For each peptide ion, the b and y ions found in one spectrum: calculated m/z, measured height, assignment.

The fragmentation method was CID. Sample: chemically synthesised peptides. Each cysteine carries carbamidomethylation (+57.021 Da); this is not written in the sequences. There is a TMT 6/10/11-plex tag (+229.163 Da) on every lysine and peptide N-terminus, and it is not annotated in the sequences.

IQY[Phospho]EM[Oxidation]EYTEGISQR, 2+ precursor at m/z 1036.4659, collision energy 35
303.178 ... 0.04 <y2>
343.254 ... 0.23 <b1>
390.210 ... 0.35 <y3>
471.313 ... 0.17 <b2>
477.238 ... 0.02 <y8++>
503.294 ... 0.08 <y4>
560.315 ... 1.00 <y5>
689.358 ... 0.28 <y6>
714.343 ... 0.13 <b3>
790.405 ... 0.44 <y7>
801.313 ... 0.02 <y12++>
843.385 ... 0.41 <b4>
865.342 ... 0.03 <y13++>
953.469 ... 0.73 <y8>
990.421 ... 0.21 <b5>
1082.511 ... 0.18 <y9>
1119.463 ... 0.35 <b6>
1229.547 ... 0.19 <y10>
1282.526 ... 0.28 <b7>
1358.589 ... 0.08 <y11>
1383.574 ... 0.05 <b8>
1512.617 ... 0.30 <b9>
1569.638 ... 0.08 <b10>
1601.619 ... 0.14 <y12>
1682.722 ... 0.27 <b11>
1729.677 ... 0.04 <y13>
1769.754 ... 0.02 <b12>
1897.813 ... 0.09 <b13>

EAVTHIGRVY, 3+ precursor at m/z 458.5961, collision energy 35
182.081 ... 0.02 <y1>
304.182 ... 0.01 <y5++>
359.213 ... 0.05 <b1>
372.711 ... 0.57 <y6++>
384.216 ... 0.72 <b5++>
423.235 ... 0.14 <y7++>
430.250 ... 0.10 <b2>
437.251 ... 0.02 <y3>
440.758 ... 0.27 <b6++>
469.269 ... 0.01 <b7++>
494.272 ... 1.00 <y4>
508.288 ... 0.03 <y9++>
529.318 ... 0.29 <b3>
547.319 ... 0.05 <b8++>
596.854 ... 0.07 <b9++>
607.356 ... 0.97 <y5>
630.366 ... 0.62 <b4>
744.415 ... 0.11 <y6>
767.425 ... 0.07 <b5>
845.463 ... 0.02 <y7>

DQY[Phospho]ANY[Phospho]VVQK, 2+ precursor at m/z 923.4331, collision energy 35
345.197 ... 0.71 <b1>
376.276 ... 1.00 <y1>
473.256 ... 0.35 <b2>
504.334 ... 0.76 <y2>
603.403 ... 0.90 <y3>
687.309 ... 0.01 <y8++>
702.471 ... 0.56 <y4>
716.285 ... 0.63 <b3>
751.338 ... 0.02 <y9++>
787.323 ... 0.40 <b4>
901.365 ... 0.40 <b5>
945.501 ... 0.26 <y5>
1059.544 ... 0.39 <y6>
1130.581 ... 0.72 <y7>
1144.395 ... 0.43 <b6>
1243.464 ... 0.62 <b7>
1342.532 ... 0.67 <b8>
1373.610 ... 0.28 <y8>
1470.590 ... 0.82 <b9>
1501.669 ... 0.10 <y9>

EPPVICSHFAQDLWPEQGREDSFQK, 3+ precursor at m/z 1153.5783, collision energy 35
359.213 ... 0.10 <b1>
376.276 ... 0.05 <y1>
456.266 ... 0.03 <b2>
504.334 ... 0.03 <y2>
575.300 ... 0.03 <b8++>
598.317 ... 0.01 <y8++>
648.834 ... 0.05 <b9++>
651.403 ... 0.03 <y3>
652.387 ... 0.05 <b4>
662.346 ... 0.05 <y9++>
684.353 ... 0.04 <b10++>
738.435 ... 0.28 <y4>
748.382 ... 0.04 <b11++>
765.471 ... 0.06 <b5>
775.394 ... 0.23 <y11++>
805.895 ... 0.16 <b12++>
853.462 ... 0.05 <y5>
862.437 ... 0.09 <b13++>
868.434 ... 0.08 <y12++>
925.501 ... 0.63 <b6>
955.477 ... 0.05 <b14++>
982.504 ... 0.08 <y6>
1004.003 ... 0.04 <b15++>
1012.534 ... 0.05 <b7>
1046.518 ... 0.06 <y15++>
1068.525 ... 0.05 <b16++>
1082.037 ... 0.14 <y16++>
1132.554 ... 0.33 <b17++>
1138.605 ... 0.10 <y7>
1155.571 ... 0.03 <y17++>
1195.627 ... 0.04 <y8>
1224.101 ... 0.06 <y18++>
1239.115 ... 0.03 <b19++>
1267.617 ... 0.05 <y19++>
1296.661 ... 0.04 <b9>
1303.637 ... 0.05 <b20++>
1323.685 ... 0.04 <y9>
1347.632 ... 0.13 <y20++>
1361.150 ... 0.27 <b21++>
1367.698 ... 0.04 <b10>
1404.666 ... 0.14 <b22++>
1452.728 ... 0.03 <y10>
1453.708 ... 0.05 <y22++>
1478.200 ... 0.03 <b23++>
1495.756 ... 0.03 <b11>
1502.235 ... 0.10 <y23++>
1542.230 ... 0.15 <b24++>
1549.781 ... 0.24 <y11>
1550.761 ... 1.00 <y24++>
1610.783 ... 0.18 <b12>
1723.868 ... 0.03 <b13>
1735.860 ... 0.05 <y12>
1848.944 ... 0.06 <y13>
1909.947 ... 0.05 <b14>
1963.971 ... 0.01 <y14>

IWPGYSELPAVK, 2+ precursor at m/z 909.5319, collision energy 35
343.254 ... 0.33 <b1>
376.276 ... 0.20 <y1>
475.344 ... 0.09 <y2>
486.800 ... 0.02 <y7++>
529.334 ... 0.55 <b2>
546.381 ... 0.02 <y3>
626.386 ... 0.02 <b3>
643.434 ... 0.74 <y4>
645.369 ... 0.04 <y10++>
683.408 ... 0.04 <b4>
738.408 ... 0.29 <y11++>
756.518 ... 0.18 <y5>
846.471 ... 0.11 <b5>
885.561 ... 0.05 <y6>
933.503 ... 0.04 <b6>
972.593 ... 0.17 <y7>
1062.546 ... 0.19 <b7>
1135.656 ... 0.05 <y8>
1175.630 ... 0.30 <b8>
1192.677 ... 0.08 <y9>
1272.683 ... 0.02 <b9>
1289.730 ... 1.00 <y10>
1343.720 ... 0.07 <b10>
1442.788 ... 0.13 <b11>
1475.810 ... 0.29 <y11>

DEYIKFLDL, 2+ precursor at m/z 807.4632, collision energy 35
345.197 ... 0.04 <b1>
474.240 ... 0.04 <b2>
554.326 ... 0.10 <b5++>
627.860 ... 0.11 <b6++>
637.303 ... 0.03 <b3>
684.402 ... 0.20 <b7++>
741.916 ... 1.00 <b8++>
750.387 ... 0.15 <b4>
864.539 ... 0.04 <y5>
977.623 ... 0.02 <y6>
1140.687 ... 0.04 <y7>
1269.729 ... 0.03 <y8>

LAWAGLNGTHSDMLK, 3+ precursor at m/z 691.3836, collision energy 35
343.254 ... 0.07 <b1>
376.276 ... 0.37 <y1>
414.291 ... 0.11 <b2>
480.263 ... 0.36 <y6++>
489.360 ... 0.35 <y2>
530.787 ... 0.06 <y7++>
559.297 ... 0.13 <y8++>
600.371 ... 0.14 <b3>
616.319 ... 0.24 <y9++>
620.400 ... 0.45 <y3>
625.846 ... 0.35 <b10++>
669.362 ... 0.39 <b11++>
671.408 ... 0.40 <b4>
672.861 ... 0.08 <y10++>
701.372 ... 0.04 <y11++>
726.875 ... 0.79 <b12++>
728.429 ... 0.33 <b5>
735.427 ... 0.49 <y4>
736.890 ... 0.18 <y12++>
792.396 ... 0.28 <b13++>
822.459 ... 1.00 <y5>
829.930 ... 0.11 <y13++>
841.513 ... 0.23 <b6>
848.938 ... 0.25 <b14++>
865.448 ... 0.17 <y14++>
955.556 ... 0.15 <b7>
959.518 ... 0.37 <y6>
1012.578 ... 0.10 <b8>
1060.566 ... 0.02 <y7>
1113.625 ... 0.29 <b9>
1117.587 ... 0.03 <y8>
1231.630 ... 0.02 <y9>

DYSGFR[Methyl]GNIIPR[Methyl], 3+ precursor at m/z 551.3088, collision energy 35
189.135 ... 0.09 <y1>
256.681 ... 0.02 <y4++>
286.187 ... 0.16 <y2>
345.197 ... 0.27 <b1>
399.271 ... 0.14 <y3>
427.272 ... 0.03 <y7++>
485.253 ... 0.22 <b6++>
500.806 ... 0.04 <y8++>
508.260 ... 0.07 <b2>
512.355 ... 0.16 <y4>
513.764 ... 0.08 <b7++>
529.317 ... 0.11 <y9++>
570.785 ... 0.27 <b8++>
572.833 ... 0.08 <y10++>
595.292 ... 0.07 <b3>
626.398 ... 0.18 <y5>
627.327 ... 0.94 <b9++>
652.314 ... 0.29 <b4>
654.365 ... 1.00 <y11++>
683.420 ... 0.90 <y6>
732.396 ... 0.20 <b11++>
799.382 ... 0.32 <b5>
1253.648 ... 0.02 <b9>
1366.732 ... 0.02 <b10>

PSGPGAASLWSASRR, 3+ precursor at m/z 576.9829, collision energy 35
175.119 ... 0.17 <y1>
245.148 ... 0.05 <y4++>
288.664 ... 0.05 <y5++>
331.220 ... 0.05 <y2>
381.704 ... 0.20 <y6++>
414.255 ... 0.10 <b2>
418.252 ... 0.20 <y3>
438.246 ... 0.15 <y7++>
471.276 ... 0.22 <b3>
481.762 ... 0.17 <y8++>
489.289 ... 0.20 <y4>
517.281 ... 0.12 <y9++>
552.799 ... 0.10 <y10++>
568.329 ... 0.07 <b4>
581.310 ... 0.02 <y11++>
625.351 ... 0.39 <b5>
629.836 ... 0.27 <y12++>
658.347 ... 0.15 <y13++>
696.388 ... 0.37 <b6>
701.863 ... 0.15 <y14++>
762.401 ... 0.20 <y6>
767.425 ... 0.27 <b7>
777.915 ... 1.00 <b14++>
854.457 ... 0.37 <b8>
875.485 ... 0.02 <y7>
962.517 ... 0.02 <y8>
967.541 ... 0.37 <b9>
1398.721 ... 0.02 <b13>

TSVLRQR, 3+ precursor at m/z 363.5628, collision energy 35
175.119 ... 0.86 <y1>
230.143 ... 0.29 <y3++>
303.178 ... 0.47 <y2>
331.218 ... 0.17 <b1>
336.219 ... 0.24 <y5++>
379.735 ... 0.26 <y6++>
393.755 ... 0.86 <b5++>
418.250 ... 0.88 <b2>
457.785 ... 0.59 <b6++>
459.279 ... 0.14 <y3>
517.318 ... 1.00 <b3>
572.363 ... 0.02 <y4>
630.402 ... 0.14 <b4>
758.463 ... 0.02 <y6>

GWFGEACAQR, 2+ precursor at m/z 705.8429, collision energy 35
287.192 ... 0.26 <b1>
303.178 ... 0.03 <y2>
367.666 ... 0.01 <y6++>
374.215 ... 0.07 <y3>
473.271 ... 0.56 <b2>
534.245 ... 0.10 <y4>
562.751 ... 0.01 <y9++>
605.282 ... 1.00 <y5>
620.339 ... 0.41 <b3>
677.361 ... 0.21 <b4>
734.325 ... 0.07 <y6>
791.346 ... 0.38 <y7>
806.403 ... 0.90 <b5>
877.441 ... 0.35 <b6>
938.415 ... 0.56 <y8>
1037.471 ... 0.30 <b7>
1108.508 ... 0.23 <b8>
1124.494 ... 0.16 <y9>
1236.567 ... 0.38 <b9>

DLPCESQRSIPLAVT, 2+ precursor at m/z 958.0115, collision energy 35
345.197 ... 0.17 <b1>
458.281 ... 0.14 <b2>
500.308 ... 0.04 <y5>
608.303 ... 0.05 <b8++>
651.819 ... 0.07 <b9++>
708.361 ... 0.19 <b10++>
715.365 ... 0.02 <b4>
756.888 ... 0.07 <b11++>
813.430 ... 0.24 <b12++>
844.407 ... 0.10 <b5>
848.948 ... 1.00 <b13++>
856.525 ... 0.02 <y8>
898.482 ... 0.79 <b14++>
931.439 ... 0.03 <b6>
984.584 ... 0.01 <y9>
1059.498 ... 0.02 <b7>
1071.616 ... 0.12 <y10>
1200.658 ... 0.02 <y11>
1215.599 ... 0.01 <b8>
1302.631 ... 0.02 <b9>
1360.689 ... 0.02 <y12>
1415.715 ... 0.19 <b10>
1457.742 ... 0.26 <y13>
1570.826 ... 0.12 <y14>

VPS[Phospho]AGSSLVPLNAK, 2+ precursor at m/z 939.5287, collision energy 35
329.239 ... 0.33 <b1>
376.276 ... 0.10 <y1>
447.313 ... 0.04 <y2>
561.356 ... 0.05 <y3>
593.290 ... 0.02 <b3>
664.327 ... 0.03 <b4>
674.440 ... 0.01 <y4>
721.348 ... 0.03 <b5>
726.887 ... 0.22 <y12++>
771.493 ... 1.00 <y5>
775.413 ... 0.11 <y13++>
808.380 ... 0.03 <b6>
870.561 ... 0.13 <y6>
895.412 ... 0.02 <b7>
983.645 ... 0.06 <y7>
1008.496 ... 0.02 <b8>
1070.677 ... 0.10 <y8>
1107.565 ... 0.32 <b9>
1157.709 ... 0.05 <y9>
1214.731 ... 0.17 <y10>
1285.768 ... 0.18 <y11>
1317.702 ... 0.02 <b11>
1431.745 ... 0.01 <b12>
1452.766 ... 0.32 <y12>
1502.782 ... 0.03 <b13>
1549.819 ... 0.25 <y13>

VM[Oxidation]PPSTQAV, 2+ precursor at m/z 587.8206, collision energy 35
317.182 ... 0.10 <y3>
329.239 ... 0.20 <b1>
418.230 ... 0.10 <y4>
476.274 ... 1.00 <b2>
699.367 ... 0.60 <y7>
757.412 ... 0.30 <b5>
846.403 ... 0.10 <y8>
858.459 ... 0.30 <b6>
986.518 ... 0.40 <b7>